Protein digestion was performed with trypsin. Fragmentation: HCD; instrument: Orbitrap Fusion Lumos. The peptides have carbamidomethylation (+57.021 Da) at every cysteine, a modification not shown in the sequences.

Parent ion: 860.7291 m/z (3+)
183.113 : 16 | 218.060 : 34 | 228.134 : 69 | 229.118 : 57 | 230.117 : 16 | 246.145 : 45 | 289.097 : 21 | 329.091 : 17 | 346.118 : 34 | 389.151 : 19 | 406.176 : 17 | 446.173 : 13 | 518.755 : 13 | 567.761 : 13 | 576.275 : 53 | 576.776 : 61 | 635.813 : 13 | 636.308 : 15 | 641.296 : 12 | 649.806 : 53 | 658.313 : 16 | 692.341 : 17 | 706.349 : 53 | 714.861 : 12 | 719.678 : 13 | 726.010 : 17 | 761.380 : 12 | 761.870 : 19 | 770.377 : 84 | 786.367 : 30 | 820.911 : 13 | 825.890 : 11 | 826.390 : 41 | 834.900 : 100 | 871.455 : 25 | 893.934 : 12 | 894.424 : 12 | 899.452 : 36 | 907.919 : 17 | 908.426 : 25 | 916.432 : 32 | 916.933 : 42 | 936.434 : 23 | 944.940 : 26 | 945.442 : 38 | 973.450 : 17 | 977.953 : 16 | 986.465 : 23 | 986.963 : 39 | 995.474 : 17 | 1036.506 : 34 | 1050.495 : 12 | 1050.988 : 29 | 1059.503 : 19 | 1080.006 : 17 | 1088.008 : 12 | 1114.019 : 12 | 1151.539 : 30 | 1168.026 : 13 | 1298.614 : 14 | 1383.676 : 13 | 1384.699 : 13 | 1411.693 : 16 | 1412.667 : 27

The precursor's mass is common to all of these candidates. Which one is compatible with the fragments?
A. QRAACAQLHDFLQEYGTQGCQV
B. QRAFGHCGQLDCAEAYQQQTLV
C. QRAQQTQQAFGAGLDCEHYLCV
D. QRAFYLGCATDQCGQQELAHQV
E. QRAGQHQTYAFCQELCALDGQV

A = QRAACAQLHDFLQEYGTQGCQV.

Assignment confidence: very high, 99%
Interpreted peaks: b14(2+) 834.900, b13(2+) 770.377, y2-H2O 228.134, b10(2+)+i 576.776, y2-NH3 229.118, b11(2+) 649.806, b12(2+) 706.349, b10(2+) 576.275, y2 246.145, b15(2+)+i 916.933, b14-NH3(2+) 826.390, b17-NH3(2+) 986.963, b16(2+)+i 945.442, b8 899.452, internal-GC 218.060, b9 1036.506, internal-QGC 346.118, b15(2+) 916.432, b7 786.367, b10 1151.539, b18-NH3(2+) 1050.988, b16(2+) 944.940, b15-NH3(2+)+i 908.426, a8 871.455, b17-H2O(2+) 986.465, b16-NH3(2+) 936.434, internal-CQ 289.097, b13-NH3(2+) 761.870, y3-NH3 389.151, b18(2+) 1059.503, b15-NH3(2+) 907.919, y3 406.176, b17(2+) 995.474, b6 658.313, b12 1411.693, b11 1298.614, y4-NH3 446.173, b20(2+) 1168.026, b9(2+) 518.755, b10-NH3(2+) 567.761, b13-H2O(2+) 761.380, b19(2+) 1088.008, b18-H2O(2+) 1050.495, b11-NH3(2+) 641.296, b14-H2O(2+) 825.890